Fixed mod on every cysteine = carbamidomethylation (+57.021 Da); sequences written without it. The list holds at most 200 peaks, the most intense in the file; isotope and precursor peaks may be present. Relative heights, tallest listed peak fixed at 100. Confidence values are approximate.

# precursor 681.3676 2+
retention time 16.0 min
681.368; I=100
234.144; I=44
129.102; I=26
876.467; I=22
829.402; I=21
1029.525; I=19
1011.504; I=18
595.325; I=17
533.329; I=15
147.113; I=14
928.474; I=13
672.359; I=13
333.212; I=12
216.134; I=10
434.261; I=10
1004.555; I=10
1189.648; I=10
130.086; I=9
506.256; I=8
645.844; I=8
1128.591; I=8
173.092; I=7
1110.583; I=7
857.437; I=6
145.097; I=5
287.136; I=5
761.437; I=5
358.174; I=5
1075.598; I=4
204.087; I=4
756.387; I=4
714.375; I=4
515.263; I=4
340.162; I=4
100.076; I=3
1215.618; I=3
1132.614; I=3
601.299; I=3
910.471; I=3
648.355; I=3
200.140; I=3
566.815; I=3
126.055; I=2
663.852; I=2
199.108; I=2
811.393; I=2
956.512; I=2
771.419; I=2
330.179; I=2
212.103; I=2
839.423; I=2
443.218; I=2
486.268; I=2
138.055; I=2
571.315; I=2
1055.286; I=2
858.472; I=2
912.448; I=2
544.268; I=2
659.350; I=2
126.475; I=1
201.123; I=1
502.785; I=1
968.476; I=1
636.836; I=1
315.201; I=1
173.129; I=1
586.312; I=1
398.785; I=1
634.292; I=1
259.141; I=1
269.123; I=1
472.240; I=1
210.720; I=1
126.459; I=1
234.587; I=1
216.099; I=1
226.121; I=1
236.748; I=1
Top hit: ATGGAKDLDVTVSK
Conf.: secure
Other contenders: none found
Elemental formula: C57H100N16O22; Precursor mass error: +0.6 ppm; Taxon: Sordaria macrospora; Order not fixed by the main ion series: none
Interpreted peaks: 147.113 y1 +K, 234.144 y2 +S, 333.212 y3 +V, 434.261 y4 +T, 533.329 y5 +V, 648.355 y6 +D, 761.437 y7 +L, 876.467 y8 +D, 1004.555 y9 +K, 502.785 y9++, 1075.598 y10 +A, 1132.614 y11 +G, 566.815 y11++, 1189.648 y12 +G, 595.325 y12++, 645.844 y13++ +T, 173.092 b2 +AT, 287.136 b4 +GG, 358.174 b5 +A, 486.268 b6 +K, 601.299 b7 +D, 714.375 b8 +L, 829.402 b9 +D, 928.474 b10 +V, 1029.525 b11 +T, 515.263 b11++, 1128.591 b12 +V, 1215.618 b13 +S, 129.102 y1-H2O, 130.086 y1-NH3, 216.134 y2-H2O, 315.201 y3-H2O, 586.312 y12-H2O++, 636.836 y13-H2O++, 212.103 b3-H2O, 269.123 b4-H2O, 340.162 b5-H2O, 811.393 b9-H2O, 910.471 b10-H2O, 1011.504 b11-H2O, 506.256 b11-H2O++, 1110.583 b12-H2O, 145.097 a2, 259.141 a4, 330.179 a5, 672.359 prec-H2O++, 681.368 prec++, 173.129 int VT-CO, 200.140 int AK, 201.123 int VT, 216.099 int TGG, 472.240 int KDLD

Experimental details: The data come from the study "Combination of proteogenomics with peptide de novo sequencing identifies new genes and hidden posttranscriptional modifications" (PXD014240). Derived from Sordaria macrospora. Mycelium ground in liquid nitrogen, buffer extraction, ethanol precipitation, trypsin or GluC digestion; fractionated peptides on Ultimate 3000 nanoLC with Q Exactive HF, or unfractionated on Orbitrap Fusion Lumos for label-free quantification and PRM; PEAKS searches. Proteolytic enzyme: trypsin.